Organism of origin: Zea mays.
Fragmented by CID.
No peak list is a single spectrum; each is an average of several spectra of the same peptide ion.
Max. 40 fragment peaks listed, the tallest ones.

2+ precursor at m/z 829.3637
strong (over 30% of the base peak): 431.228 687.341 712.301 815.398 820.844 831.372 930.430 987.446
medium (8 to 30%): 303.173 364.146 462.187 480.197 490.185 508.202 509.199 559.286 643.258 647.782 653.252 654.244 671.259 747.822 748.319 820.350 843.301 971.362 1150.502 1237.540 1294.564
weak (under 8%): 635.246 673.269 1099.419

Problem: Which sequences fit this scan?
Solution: YAEGSYGDQQQQQR
Est. probability: 0.99

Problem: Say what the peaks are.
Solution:
mz,ion
303.173,y2
431.228,y3
559.286,y4
687.341,y5
815.398,y6
930.430,y7
987.446,y8
1150.502,y9
1237.540,y10
1294.564,y11
647.782,y11++
712.301,y12++
747.822,y13++
364.146,b3
508.202,b5
671.259,b6
843.301,b8
971.362,b9
1099.419,b10
490.185,b5-H2O
653.252,b6-H2O
480.197,a5
643.258,a6
820.350,precursor-H2O++
820.844,precursor-NH3++
748.319,y13++ isotope

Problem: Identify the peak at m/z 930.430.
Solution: m/z 930.430 is identified as y7, representing the last 7 residues (DQQQQQR), charge 1+.

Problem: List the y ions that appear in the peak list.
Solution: y2, y3, y4, y5, y6, y7, y8, y9, y10, y11, y12 and y13.

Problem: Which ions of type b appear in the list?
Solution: b3, b5, b6, b8, b9 and b10.